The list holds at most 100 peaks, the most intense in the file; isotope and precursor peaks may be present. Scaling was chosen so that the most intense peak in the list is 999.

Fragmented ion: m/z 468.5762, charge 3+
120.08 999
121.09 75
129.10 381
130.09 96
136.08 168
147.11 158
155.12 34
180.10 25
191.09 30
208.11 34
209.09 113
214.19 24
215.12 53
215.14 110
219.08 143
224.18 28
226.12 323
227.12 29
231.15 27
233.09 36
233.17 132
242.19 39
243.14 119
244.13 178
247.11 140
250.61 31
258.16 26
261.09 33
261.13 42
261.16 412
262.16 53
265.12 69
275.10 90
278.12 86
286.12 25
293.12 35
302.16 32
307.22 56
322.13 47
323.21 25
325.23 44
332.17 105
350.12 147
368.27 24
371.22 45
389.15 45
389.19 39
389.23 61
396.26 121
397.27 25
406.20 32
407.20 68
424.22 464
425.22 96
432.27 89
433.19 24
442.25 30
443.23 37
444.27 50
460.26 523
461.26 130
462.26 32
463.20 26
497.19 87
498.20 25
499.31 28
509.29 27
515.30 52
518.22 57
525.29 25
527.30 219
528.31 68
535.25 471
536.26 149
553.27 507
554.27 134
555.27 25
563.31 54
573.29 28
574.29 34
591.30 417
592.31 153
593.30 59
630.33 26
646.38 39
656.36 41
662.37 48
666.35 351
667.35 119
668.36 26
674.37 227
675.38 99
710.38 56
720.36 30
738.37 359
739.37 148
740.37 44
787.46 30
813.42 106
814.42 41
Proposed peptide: KLM(+15.99)AMFLEYNK 99%
Elemental formula: C64H102N14O17S2
Calculated mass: 1402.6989 Da
Share of listed intensity explained: 81%
Protein match: ER degradation-enhancing alpha-mannosidase-like protein 2 (EDEM2, Q9BV94)
Position in protein: 275-285
Taxon: Homo sapiens
Observed mass: 1402.707 Da
Residues whose order the peaks leave open: K1-L2
Annotated peaks:
120.08,F immonium
460.26,b4
553.27,y4
535.25,y4-H2O
424.22,y3
591.30,b5
261.16,y2
129.10,y1-H2O
738.37,b6
666.35,y5
674.37,b6-CH4SO
527.30,b5-CH4SO
244.13,y2-NH3
136.08,Y immonium
147.11,y1
592.31,b5 M+1
536.26,y4-H2O M+1
739.37,b6 M+1
350.12,internal-M(+15.99)AM
219.08,internal-M(+15.99)A
554.27,y4 M+1
461.26,b4 M+1
396.26,b4-CH4SO
667.35,y5 M+1
813.42,y6
332.17,internal-LM(+15.99)A
675.38,b6-CH4SO M+1
130.09,y1-NH3
425.22,y3 M+1
275.10,internal-EY-H2O
432.27,a4
497.19,internal-M(+15.99)AMF
278.12,internal-YN
121.09,F immonium M+1
265.12,internal-EY-CO
528.31,b5-CH4SO M+1
389.23,b3
593.30,b5 M+2
710.38,a6
563.31,a5
262.16,y2 M+1
371.22,b3-H2O
740.37,b6 M+2
325.23,b3-CH4SO
261.13,internal-LM(+15.99)
814.42,y6 M+1
242.19,b2
443.23,b4-NH3
293.12,internal-EY
406.20,internal-LEY
787.46,b7-CH4SO
442.25,b4-H2O
720.36,b6-H2O
191.09,internal-M(+15.99)A-CO
224.18,b2-H2O
573.29,b5-H2O
668.36,y5 M+2
397.27,b4-CH4SO M+1
555.27,y4 M+2
498.20,internal-M(+15.99)AMF M+1
214.19,a2

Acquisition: Sample source (organism): Homo sapiens. The digest was prepared with trypsin. The spectra were recorded with HCD fragmentation.